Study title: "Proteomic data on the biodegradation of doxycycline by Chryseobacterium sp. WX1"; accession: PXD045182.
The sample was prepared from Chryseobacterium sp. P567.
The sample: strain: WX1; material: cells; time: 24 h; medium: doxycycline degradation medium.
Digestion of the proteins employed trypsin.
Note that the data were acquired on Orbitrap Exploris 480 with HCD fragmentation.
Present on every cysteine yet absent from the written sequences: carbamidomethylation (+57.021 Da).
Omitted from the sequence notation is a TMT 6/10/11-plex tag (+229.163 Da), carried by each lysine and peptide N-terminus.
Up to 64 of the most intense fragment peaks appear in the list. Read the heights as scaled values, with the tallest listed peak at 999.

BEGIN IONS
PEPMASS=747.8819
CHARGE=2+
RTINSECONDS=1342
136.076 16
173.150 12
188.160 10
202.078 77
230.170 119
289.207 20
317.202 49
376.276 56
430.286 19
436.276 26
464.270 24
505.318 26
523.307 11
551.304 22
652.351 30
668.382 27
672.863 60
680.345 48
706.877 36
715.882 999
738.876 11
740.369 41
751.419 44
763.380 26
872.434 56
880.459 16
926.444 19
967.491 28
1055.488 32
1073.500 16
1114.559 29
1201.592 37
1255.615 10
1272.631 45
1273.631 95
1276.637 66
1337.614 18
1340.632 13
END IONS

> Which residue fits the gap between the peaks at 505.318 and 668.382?
The gap equals 163.064 and corresponds to tyrosine (Y), which has a residue mass of 163.063.

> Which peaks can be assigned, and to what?
376.276 (y1 +K), 505.318 (y2 +E), 668.382 (y3 +Y), 317.202 (b1 +S), 464.270 (b2 +F), 551.304 (b3 +S), 680.345 (b4 +E), 751.419 (y4-CH4SO), 880.459 (y5-CH4SO), 926.444 (y5-H2O), 967.491 (y6-CH4SO), 1114.559 (y7-CH4SO), 763.380 (b5-CH4SO), 1055.488 (b7-CH4SO), 289.207 (a1), 436.276 (a2), 523.307 (a3), 652.351 (a4), 715.882 (precursor-CH4SO(2+)), 738.876 (precursor-H2O(2+)), 136.076 (Imm-Y), 230.170 (tag ion)

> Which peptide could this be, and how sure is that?
#1 SFSEM[+15.9949]YEK (0.99)

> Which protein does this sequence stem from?
C-type cytochrome (EU348_18220, A0A411DRN9, Chryseobacterium indologenes), residues 197 to 204.

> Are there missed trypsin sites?
Count: 0.

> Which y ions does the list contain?
y1, y2 and y3.

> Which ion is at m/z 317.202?
At m/z 317.202 the ion is b1, which denotes the first residue (S), charge 1+.